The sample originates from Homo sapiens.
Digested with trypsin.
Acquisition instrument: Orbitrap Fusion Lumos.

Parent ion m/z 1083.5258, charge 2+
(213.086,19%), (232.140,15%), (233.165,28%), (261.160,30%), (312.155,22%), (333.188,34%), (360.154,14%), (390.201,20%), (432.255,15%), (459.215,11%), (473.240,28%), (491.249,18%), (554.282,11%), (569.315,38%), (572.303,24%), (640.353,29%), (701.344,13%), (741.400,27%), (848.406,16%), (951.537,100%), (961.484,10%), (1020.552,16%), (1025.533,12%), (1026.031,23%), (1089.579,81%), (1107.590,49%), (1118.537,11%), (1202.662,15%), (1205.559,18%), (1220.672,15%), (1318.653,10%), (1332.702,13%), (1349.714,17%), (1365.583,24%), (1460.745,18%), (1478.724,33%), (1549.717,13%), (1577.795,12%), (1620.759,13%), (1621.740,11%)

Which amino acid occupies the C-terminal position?
Arginine, i.e. R.

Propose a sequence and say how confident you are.
LFETVEELSS(+79.97)PLTAHVTGR
Chance of being right: 99%
Alternatives: nothing close

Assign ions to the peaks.
232.140: y_2
233.165: a_2
261.160: b_2
333.188: y_3
390.201: b_3
432.255: y_4
473.240: b_4-H2O
491.249: b_4
569.315: y_5
572.303: b_5-H2O
640.353: y_6
701.344: b_6-H2O
741.400: y_7
848.406: b_7
951.537: y_9
961.484: b_8
1020.552: y_10-H3PO4
1107.590: y_11-H3PO4
1118.537: y_10
1205.559: y_11
1220.672: y_12-H3PO4
1318.653: y_12
1349.714: y_13-H3PO4

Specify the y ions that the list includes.
y2, y3, y4, y5, y6, y7, y9, y10, y11 and y12.

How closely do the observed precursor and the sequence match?
Referenced to the computed m/z of 1083.5276, the error is -1.6 ppm.

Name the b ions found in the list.
b2, b3, b4, b7 and b8.